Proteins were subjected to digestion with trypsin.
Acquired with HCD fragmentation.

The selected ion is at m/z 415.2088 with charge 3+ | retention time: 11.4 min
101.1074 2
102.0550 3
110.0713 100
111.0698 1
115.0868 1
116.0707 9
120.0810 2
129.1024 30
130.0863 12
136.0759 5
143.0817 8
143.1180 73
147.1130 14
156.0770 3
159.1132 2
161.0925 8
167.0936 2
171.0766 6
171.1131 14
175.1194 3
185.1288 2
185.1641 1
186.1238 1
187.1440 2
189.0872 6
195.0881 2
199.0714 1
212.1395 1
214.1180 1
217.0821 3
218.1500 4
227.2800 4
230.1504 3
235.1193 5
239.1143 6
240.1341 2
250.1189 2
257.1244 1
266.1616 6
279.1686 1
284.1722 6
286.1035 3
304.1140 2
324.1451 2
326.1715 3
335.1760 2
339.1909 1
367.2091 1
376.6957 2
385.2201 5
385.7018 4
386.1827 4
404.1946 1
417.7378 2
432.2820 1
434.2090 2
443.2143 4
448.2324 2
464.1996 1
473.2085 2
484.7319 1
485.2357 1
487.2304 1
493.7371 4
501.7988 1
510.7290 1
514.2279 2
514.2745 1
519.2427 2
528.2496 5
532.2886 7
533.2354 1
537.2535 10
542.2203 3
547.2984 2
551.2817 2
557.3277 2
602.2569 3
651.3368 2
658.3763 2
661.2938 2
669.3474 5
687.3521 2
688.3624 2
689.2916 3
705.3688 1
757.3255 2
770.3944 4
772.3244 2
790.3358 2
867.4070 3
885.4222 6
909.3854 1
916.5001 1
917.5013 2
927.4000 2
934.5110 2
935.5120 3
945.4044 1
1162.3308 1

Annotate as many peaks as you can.
Imm-H	110.0713
a2	143.1180
y1-H2O	129.1024
y1	147.1130
b2	171.1131
y1-NH3	130.0863
y9++	537.2535
internal ST-CO	161.0925
y4	532.2886
y2-H2O	266.1616
y7	885.4222
internal ST-H2O	171.0766
internal TH	239.1143
y2	284.1722
internal ST	189.0872
y9-H2O++	528.2496
y3	385.2201
y5	669.3474
y6	770.3944
y6++	385.7018
y7++	443.2143
internal THF	386.1827
y8++	493.7371
internal STD-H2O	286.1035
y5-H2O++	326.1715
y7-H2O	867.4070
a3	230.1504
internal TD	217.0821
internal STD	304.1140
y6-H2O++	376.6957
Imm-F	120.0810
Imm-K	101.1074
y7-H2O++	434.2090
y5++	335.1760
b3-H2O	240.1341
y5-H2O	651.3368
y8-H2O++ iso1	485.2357
y4-H2O	514.2745
y3-H2O	367.2091
y8-H2O++	484.7319
internal TD-H2O	199.0714
internal THFT	487.2304

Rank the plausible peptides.
AVSTDTHFTHK - 99%